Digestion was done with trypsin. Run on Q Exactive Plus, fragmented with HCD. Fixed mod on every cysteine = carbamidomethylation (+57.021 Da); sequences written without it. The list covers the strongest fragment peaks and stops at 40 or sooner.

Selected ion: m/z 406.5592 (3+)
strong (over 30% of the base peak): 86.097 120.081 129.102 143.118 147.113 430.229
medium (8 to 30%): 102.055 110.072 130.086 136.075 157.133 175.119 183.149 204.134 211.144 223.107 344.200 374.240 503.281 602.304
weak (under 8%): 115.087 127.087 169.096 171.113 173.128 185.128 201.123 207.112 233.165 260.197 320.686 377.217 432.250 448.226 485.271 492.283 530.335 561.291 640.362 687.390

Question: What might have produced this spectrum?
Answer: SFRGPGLEGGLK, secure

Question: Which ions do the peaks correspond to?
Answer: 86.097: Imm-L/I | 129.102: y1-H2O | 147.113: y1 | 120.081: Imm-F | 143.118: int. GL-CO | 130.086: y1-NH3 | 602.304: b6 | 102.055: Imm-E | 374.240: y4 | 503.281: y5 | 207.112: a2 | 171.113: int. GL | 485.271: y5-H2O | 260.197: y2 | 448.226: b4 | 492.283: y10++

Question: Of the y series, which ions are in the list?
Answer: y1, y2, y4, y5 and y10.

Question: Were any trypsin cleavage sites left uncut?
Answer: The peptide has 1, after R3.

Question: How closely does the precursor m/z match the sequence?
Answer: -0.5 ppm, based on a calculated m/z of 406.5594.

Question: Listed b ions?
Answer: b4 and b6.